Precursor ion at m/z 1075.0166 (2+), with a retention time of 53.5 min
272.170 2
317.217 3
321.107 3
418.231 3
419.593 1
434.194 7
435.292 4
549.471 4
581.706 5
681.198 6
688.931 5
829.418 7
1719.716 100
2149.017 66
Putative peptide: (+27.99)-EYLLEEEQRGGEEEIVAK, 40% or none of these, 60%
Precursor neutral mass: 2148.019 Da
Fragment assignments:
272.170 2 ?
317.217 3 y3
321.107 3 b2
418.231 3 ?
419.593 1 ?
434.194 7 b3
435.292 4 ?
549.471 4 ?
581.706 5 ?
681.198 6 ?
688.931 5 ?
829.418 7 ?
1719.716 100 b14
2149.017 66 prec

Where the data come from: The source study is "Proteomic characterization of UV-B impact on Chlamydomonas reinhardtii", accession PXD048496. The material is from Chlamydomonas reinhardtii. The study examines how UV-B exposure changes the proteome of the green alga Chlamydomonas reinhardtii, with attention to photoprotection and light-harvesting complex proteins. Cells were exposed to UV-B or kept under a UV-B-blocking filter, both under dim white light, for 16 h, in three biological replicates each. Sample conditions: material: cells, membrane-enriched pellet; treatment: UV-B; time: 16 h; medium: High Salt Medium. Protease: trypsin. Instrument | Q Exactive HF.